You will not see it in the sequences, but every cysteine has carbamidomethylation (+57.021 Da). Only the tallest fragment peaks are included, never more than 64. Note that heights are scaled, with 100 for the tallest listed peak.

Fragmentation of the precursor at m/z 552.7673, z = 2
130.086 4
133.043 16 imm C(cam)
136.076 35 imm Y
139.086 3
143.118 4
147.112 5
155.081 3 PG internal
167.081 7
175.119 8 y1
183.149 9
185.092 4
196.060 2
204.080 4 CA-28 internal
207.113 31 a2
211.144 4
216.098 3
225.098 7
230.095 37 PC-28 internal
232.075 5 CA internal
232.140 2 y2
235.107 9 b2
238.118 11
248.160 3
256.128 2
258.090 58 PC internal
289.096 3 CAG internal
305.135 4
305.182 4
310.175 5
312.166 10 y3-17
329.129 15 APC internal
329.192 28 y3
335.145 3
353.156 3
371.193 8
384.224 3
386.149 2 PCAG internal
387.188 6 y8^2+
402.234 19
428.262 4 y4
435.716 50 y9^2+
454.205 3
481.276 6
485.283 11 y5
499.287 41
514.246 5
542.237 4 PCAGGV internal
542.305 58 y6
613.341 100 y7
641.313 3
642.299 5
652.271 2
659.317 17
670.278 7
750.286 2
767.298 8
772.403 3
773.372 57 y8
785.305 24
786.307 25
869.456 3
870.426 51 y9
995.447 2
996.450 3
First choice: YAPCAGGVPGR
Match probability: 0.99
Modified residues: only the fixed ones | Chemical formula: C47H73N15O14S | Precursor error: +1.7 ppm | Share of listed intensity explained: 69% | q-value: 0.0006 | Observed mass: 1103.520 Da | Specificity: one end was not made by the enzyme | Residues the ladder does not order: Y1-A2

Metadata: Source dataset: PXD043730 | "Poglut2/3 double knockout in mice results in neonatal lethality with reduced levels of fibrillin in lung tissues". Sample species: Mus musculus. The digest was prepared with trypsin. Spectra from Q Exactive, fragmentation method HCD.